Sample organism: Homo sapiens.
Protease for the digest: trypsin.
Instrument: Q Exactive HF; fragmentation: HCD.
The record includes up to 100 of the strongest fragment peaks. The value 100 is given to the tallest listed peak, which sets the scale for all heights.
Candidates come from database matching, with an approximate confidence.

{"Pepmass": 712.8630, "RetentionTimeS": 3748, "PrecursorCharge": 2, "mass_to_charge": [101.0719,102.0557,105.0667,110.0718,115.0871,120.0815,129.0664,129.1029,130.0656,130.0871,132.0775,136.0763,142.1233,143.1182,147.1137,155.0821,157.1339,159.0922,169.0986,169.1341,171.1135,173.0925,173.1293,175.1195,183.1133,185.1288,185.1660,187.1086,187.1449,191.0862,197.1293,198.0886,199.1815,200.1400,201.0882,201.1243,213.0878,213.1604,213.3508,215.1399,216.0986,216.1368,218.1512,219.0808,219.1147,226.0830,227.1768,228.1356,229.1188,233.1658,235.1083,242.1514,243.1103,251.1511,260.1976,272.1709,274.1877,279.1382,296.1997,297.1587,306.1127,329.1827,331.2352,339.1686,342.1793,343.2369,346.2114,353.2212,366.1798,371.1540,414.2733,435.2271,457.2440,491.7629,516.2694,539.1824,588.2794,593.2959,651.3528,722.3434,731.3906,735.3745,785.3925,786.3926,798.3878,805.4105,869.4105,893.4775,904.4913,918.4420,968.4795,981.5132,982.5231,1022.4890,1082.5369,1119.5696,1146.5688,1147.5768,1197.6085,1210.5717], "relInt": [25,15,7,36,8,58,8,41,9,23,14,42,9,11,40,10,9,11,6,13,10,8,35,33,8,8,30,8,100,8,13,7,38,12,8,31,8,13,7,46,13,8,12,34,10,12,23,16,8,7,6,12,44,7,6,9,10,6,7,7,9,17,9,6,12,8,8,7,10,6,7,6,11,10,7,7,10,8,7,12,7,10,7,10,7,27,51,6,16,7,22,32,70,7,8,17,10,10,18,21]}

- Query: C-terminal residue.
  K (lysine).

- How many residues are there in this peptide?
  Number of residues: 12.

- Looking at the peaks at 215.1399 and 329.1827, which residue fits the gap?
  The gap is 114.0428, which matches asparagine (N), residue mass 114.0429.

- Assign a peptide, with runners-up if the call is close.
    TINQVFEM(+15.99)DIAK 99%

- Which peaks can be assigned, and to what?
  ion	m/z
a2	187.1449
Imm-F	120.0815
y7	869.4105
b2	215.1399
y1-H2O	129.1029
y1	147.1137
y2-NH3	201.1243
y7-CH4SO	805.4105
Imm-Q	101.0719
y1-NH3	130.0871
y8	968.4795
y10	1210.5717
b3	329.1827
Imm-E	102.0557
b2-H2O	197.1293
y2	218.1512
internal-NQV	342.1793
y6	722.3434
y2-H2O	200.1400
b4	457.2440
y3	331.2352
y5	593.2959
internal-FEM(+15.99)D	539.1824

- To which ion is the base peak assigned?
  The peak at m/z 187.1449 is assigned to a2, which represents the first 2 residues (TI), charge 1+, minus CO.

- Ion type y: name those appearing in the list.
  y1, y2, y3, y5, y6, y7, y8 and y10.

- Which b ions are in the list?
  b2, b3 and b4.

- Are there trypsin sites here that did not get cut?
  The peptide contains none.